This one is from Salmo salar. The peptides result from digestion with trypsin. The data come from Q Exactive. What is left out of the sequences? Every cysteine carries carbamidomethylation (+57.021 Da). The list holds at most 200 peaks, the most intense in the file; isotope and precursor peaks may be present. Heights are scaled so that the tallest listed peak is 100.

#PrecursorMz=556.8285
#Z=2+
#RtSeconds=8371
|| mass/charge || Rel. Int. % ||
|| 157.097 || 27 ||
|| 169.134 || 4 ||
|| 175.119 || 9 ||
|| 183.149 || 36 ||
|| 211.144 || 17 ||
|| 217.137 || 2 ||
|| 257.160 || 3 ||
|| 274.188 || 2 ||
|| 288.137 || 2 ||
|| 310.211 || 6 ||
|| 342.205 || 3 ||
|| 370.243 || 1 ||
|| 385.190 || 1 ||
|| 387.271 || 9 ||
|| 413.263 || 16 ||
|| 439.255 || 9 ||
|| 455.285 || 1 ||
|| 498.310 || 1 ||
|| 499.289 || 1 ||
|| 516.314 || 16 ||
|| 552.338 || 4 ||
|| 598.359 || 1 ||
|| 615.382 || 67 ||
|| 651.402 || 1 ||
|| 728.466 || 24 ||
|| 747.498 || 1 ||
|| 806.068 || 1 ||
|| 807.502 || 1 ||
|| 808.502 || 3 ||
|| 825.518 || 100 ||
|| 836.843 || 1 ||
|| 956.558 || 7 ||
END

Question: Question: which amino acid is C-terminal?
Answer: Residue: arginine (R).

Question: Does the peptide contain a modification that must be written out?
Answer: The answer is yes: carbamylation on the N-terminus.

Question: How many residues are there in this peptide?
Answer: 9 residues.

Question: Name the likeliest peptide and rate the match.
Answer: (carb)-LMPIVEIVR
Confidence: 90%

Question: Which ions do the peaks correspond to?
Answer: 175.12 y1, 274.19 y2, 387.27 y3, 516.31 y4, 615.38 y5, 728.47 y6, 825.52 y7, 413.26 y7(2+), 956.56 y8, 157.10 b1, 288.14 b2, 385.19 b3, 257.16 y2-NH3, 370.24 y3-NH3, 499.29 y4-NH3, 598.36 y5-NH3, 807.50 y7-H2O, 183.15 int(PI-CO), 211.14 int(PI), 310.21 int(PIV), 439.26 int(PIVE), 455.29 int(IVEI), 552.34 int(PIVEI), 651.40 int(PIVEIV)

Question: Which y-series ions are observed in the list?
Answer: y1, y2, y3, y4, y5, y6, y7 and y8.

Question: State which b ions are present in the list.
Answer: b1, b2 and b3.